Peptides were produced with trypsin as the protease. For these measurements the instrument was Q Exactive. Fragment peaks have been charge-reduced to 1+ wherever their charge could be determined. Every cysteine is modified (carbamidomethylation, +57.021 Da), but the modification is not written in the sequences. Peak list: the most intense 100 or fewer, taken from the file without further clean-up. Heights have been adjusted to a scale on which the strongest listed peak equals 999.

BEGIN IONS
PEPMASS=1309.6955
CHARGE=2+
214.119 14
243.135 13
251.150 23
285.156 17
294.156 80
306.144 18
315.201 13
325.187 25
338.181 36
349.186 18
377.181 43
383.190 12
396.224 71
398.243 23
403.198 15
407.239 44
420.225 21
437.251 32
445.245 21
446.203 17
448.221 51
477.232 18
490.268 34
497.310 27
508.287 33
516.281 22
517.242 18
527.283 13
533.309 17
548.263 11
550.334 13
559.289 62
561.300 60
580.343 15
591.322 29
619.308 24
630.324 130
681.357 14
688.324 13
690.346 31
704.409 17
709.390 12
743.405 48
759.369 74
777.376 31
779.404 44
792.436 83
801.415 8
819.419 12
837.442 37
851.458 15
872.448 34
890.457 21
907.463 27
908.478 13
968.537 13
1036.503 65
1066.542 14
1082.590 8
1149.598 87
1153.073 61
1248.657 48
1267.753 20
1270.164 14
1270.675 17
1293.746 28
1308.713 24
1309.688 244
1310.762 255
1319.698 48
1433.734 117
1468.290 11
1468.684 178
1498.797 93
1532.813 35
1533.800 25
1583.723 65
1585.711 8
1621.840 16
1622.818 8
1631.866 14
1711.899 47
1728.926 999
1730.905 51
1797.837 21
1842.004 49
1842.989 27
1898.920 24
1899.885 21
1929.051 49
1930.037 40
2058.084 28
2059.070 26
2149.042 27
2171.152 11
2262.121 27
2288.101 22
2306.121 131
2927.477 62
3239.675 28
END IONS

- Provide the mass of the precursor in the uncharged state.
  In daltons, 2617.376, from (m/z − 1.00728) × 2.

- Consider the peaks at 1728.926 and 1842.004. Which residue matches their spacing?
  The two peaks differ by 113.078; this matches leucine or isoleucine (L/I), residue mass 113.084.

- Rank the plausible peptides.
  {"AAAYALESLPVVNAVIEDNQIVYR": "secure"}

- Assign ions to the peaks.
  * 214.119 = b3
* 243.135 = internal-LE
* 285.156 = internal-VNA
* 306.144 = internal-AAY
* 338.181 = y2
* 349.186 = a4
* 377.181 = b4
* 398.243 = internal-NAVI
* 420.225 = y3-NH3
* 437.251 = y3
* 448.221 = b5
* 477.232 = internal-YALE
* 533.309 = y4-NH3
* 550.334 = y4
* 561.300 = b6
* 580.343 = internal-PVVNAV
* 690.346 = b7
* 759.369 = b8-H2O
* 777.376 = b8
* 792.436 = y6
* 872.448 = b9-H2O
* 890.457 = b9
* 907.463 = y7
* 1036.503 = y8
* 1149.598 = y9
* 1248.657 = y10
* 1309.688 = prec^2+
* 1319.698 = y11
* 1433.734 = y12
* 1532.813 = y13
* 1631.866 = y14
* 1728.926 = y15
* 1842.004 = y16
* 1929.051 = y17
* 2058.084 = y18
* 2171.152 = y19

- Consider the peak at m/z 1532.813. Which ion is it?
  Ion y13 is the peak at m/z 1532.813: the last 13 residues (VNAVIEDNQIVYR), charge 1+.

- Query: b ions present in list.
  b3, b4, b5, b6, b7, b8 and b9.

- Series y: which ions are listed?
  y2, y3, y4, y6, y7, y8, y9, y10, y11, y12, y13, y14, y15, y16, y17, y18 and y19.

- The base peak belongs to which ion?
  That's y15 at m/z 1728.926, in other words the last 15 residues (PVVNAVIEDNQIVYR), charge 1+.